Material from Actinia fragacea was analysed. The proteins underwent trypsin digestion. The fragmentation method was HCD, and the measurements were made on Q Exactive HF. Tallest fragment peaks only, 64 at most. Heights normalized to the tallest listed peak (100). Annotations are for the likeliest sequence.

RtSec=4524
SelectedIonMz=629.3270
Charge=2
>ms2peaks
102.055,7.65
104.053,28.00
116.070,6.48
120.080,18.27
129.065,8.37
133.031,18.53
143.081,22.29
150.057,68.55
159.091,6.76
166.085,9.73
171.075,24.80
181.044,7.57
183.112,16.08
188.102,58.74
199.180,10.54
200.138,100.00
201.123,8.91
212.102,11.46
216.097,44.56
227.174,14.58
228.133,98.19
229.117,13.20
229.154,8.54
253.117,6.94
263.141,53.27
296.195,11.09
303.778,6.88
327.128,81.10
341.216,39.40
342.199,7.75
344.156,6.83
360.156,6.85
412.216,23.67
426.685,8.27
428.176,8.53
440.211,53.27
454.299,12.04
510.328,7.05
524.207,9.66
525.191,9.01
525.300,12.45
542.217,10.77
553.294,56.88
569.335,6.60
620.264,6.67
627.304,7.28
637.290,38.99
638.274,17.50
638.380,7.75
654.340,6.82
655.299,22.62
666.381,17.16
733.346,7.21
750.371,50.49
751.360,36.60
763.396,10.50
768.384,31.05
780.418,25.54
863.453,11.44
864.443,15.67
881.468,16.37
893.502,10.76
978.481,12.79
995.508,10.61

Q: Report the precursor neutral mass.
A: M = (m/z − 1.00728) × 2 = 1256.639 Da.

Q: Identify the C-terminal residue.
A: Methionine, M.

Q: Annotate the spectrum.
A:
104.05 imm(M)
150.06 y1
188.10 a2
216.10 b2
263.14 y2
327.13 int. PND
341.22 int. LIN
342.20 int. DIL
360.16 y3-NH3
428.18 int. TPND
440.21 int. PNDI
454.30 int. ILIN
524.21 b5-H2O
525.19 b5-NH3
542.22 b5
553.29 int. PNDIL
627.30 a6
637.29 b6-H2O
638.27 b6-NH3
655.30 b6
666.38 int. PNDILI
750.37 b7-H2O
751.36 b7-NH3
768.38 b7
863.45 b8-H2O
864.44 b8-NH3
881.47 b8
978.48 b9-NH3
995.51 b9

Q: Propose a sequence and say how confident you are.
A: NTPNDILINIM (confidence 99%)

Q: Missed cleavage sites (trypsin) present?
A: It has none.

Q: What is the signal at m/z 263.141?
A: That's y2 at m/z 263.141, in other words the last 2 residues (IM), charge 1+.